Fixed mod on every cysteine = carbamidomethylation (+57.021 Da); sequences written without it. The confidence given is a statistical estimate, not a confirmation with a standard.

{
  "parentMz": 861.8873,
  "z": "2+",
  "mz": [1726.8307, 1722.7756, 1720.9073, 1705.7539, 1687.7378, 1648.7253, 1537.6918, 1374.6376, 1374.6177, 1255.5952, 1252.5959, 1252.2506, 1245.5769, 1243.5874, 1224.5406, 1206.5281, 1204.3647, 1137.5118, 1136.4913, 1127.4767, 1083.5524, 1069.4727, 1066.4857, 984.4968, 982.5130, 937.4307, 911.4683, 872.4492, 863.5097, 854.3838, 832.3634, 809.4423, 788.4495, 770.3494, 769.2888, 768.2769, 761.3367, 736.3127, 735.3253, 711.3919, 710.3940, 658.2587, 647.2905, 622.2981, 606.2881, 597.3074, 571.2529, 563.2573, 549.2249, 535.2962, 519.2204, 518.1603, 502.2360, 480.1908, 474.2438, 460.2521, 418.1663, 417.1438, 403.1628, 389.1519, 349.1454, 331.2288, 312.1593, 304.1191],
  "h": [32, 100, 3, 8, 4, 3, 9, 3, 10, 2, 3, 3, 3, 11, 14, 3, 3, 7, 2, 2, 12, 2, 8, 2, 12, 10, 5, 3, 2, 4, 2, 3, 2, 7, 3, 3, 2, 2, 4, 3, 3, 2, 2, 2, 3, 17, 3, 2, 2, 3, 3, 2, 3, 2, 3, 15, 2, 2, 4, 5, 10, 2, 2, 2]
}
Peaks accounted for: y4 460.2521; y5 +H 597.3074; y6 +L 710.3940; y8 +SN 911.4683; y9 +A 982.5130; y10 +T 1083.5524; y11 +C 1243.5874; y11 2+ 622.2981; y12 +M 1374.6177; y13 +Y 1537.6918; b3 +GQY 349.1454; b4 +M 480.1908; y14-NH3 1648.7253; prec 1722.7756
Ranking:
1. GQYMCTASNLHGLDR (0.99)
Modified residues: only the fixed ones
Molecular formula: C70H111N23O24S2
Calculated mass: 1721.7614 Da
Precursor mass error: -0.8 ppm
Explained intensity: 51%
Taxon: Homo sapiens
Stretches of unproven order: G1-Q2, S8-N9, G12-R15

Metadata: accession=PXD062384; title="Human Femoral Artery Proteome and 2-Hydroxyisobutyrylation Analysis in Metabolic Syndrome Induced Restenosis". Species sampled: Homo sapiens. Enzyme used for proteolysis: trypsin. The mass spectrometer was timsTOF Pro. Charge deconvolution was applied to those fragments whose charge was readable.